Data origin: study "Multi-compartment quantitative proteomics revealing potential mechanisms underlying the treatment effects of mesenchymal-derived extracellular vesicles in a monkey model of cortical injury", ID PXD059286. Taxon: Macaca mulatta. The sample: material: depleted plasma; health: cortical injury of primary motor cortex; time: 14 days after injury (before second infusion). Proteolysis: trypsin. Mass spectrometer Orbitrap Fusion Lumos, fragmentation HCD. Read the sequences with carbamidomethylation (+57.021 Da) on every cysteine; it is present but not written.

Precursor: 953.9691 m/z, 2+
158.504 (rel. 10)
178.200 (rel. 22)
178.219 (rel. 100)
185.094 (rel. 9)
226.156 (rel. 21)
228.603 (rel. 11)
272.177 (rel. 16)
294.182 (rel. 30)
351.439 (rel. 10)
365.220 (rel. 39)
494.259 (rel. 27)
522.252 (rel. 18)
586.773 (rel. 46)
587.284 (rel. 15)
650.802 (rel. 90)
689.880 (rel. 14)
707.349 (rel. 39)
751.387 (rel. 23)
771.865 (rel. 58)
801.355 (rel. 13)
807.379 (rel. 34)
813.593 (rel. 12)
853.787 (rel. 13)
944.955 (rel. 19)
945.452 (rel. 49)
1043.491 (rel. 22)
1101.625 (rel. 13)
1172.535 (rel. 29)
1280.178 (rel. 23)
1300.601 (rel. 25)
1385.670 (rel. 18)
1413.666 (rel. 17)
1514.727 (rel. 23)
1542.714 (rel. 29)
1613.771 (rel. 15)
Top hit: NLRTEHYEEQIEAFK 0.99
Modifications: none; Molecular formula: C84H127N23O28; Monoisotopic mass: 1905.9221 Da; Precursor mass error: +0.8 ppm; Cleavages seen: 7 of 14; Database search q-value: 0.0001; Source protein: Complement component C9 (C9, F7GRY2); Species: Macaca mulatta; Stretches of unproven order: N1-H6, Y7-E8, F14-K15
Annotated peaks: 294.182 (y2), 365.220 (y3), 494.259 (y4), 751.387 (b6), 1043.491 (b8), 522.252 (b8++), 1172.535 (b9), 586.773 (b9++), 1300.601 (b10), 650.802 (b10++), 1413.666 (b11), 707.349 (b11++), 1542.714 (b12), 771.865 (b12++), 1613.771 (b13), 807.379 (b13++), 1514.727 (a12), 944.955 (precursor-H2O++), 945.452 (precursor-NH3++)